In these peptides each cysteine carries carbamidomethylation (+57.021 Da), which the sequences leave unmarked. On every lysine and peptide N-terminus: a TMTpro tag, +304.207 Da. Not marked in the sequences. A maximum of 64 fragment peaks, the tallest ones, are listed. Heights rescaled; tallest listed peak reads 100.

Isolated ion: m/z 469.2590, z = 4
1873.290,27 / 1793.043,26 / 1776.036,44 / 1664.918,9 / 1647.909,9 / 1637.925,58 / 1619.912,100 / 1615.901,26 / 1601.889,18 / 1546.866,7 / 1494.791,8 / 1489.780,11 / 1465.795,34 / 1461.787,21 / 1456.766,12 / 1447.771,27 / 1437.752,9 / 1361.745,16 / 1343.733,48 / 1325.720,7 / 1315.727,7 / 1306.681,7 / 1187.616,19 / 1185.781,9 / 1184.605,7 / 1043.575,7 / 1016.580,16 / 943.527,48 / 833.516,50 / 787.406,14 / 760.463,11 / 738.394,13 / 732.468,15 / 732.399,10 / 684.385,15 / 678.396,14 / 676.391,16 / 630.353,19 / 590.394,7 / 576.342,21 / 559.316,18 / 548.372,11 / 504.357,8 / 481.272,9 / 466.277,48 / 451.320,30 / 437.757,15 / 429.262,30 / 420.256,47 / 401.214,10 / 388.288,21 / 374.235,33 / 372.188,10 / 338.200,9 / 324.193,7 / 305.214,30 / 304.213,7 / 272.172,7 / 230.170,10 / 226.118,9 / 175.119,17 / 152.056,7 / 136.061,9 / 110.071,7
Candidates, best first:
#1 RDAINS(+79.97)PERK [secure, 99%]
PTMs: phosphorylation on S6
Formula: C64[13C]14H135N20[15N]4O26P
Explained intensity: 25%
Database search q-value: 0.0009
From protein: Lysine-specific demethylase 5B (Kdm5b, Q80Y84)
Species: Mus musculus
Measured neutral mass: 1873.007 Da
Stretches of unproven order: R1-D2, P7-E8
Annotation:
| m/z | ion |
|---|---|
| 451.320 | y1 |
| 304.213 | y2²⁺ |
| 833.516 | y4 |
| 372.188 | y6³⁺ |
| 576.342 | b2 |
| 324.193 | b3²⁺ |
| 760.463 | b4 |
| 437.757 | b5²⁺ |
| 590.394 | y2-NH3 |
| 1016.580 | y6-H3PO4 |
| 1315.727 | y9-H3PO4 |
| 559.316 | b2-NH3 |
| 630.353 | b3-NH3 |
| 943.527 | b6-H3PO4 |
| 1325.720 | b9-H3PO4 |
| 732.468 | a4 |
| 305.214 | whole tag |

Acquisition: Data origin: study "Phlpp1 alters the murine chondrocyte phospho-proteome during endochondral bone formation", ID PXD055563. Organism(s): Mus musculus. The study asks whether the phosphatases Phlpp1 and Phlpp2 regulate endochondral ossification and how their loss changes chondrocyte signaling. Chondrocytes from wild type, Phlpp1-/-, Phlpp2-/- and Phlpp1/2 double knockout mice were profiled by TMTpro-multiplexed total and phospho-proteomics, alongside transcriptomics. Conditions of this sample: material: chondrocytes; extract: phosphopeptide enriched (Fe-NTA); fraction: 07. Enzyme used for proteolysis: trypsin. The instrument was Orbitrap Fusion Lumos.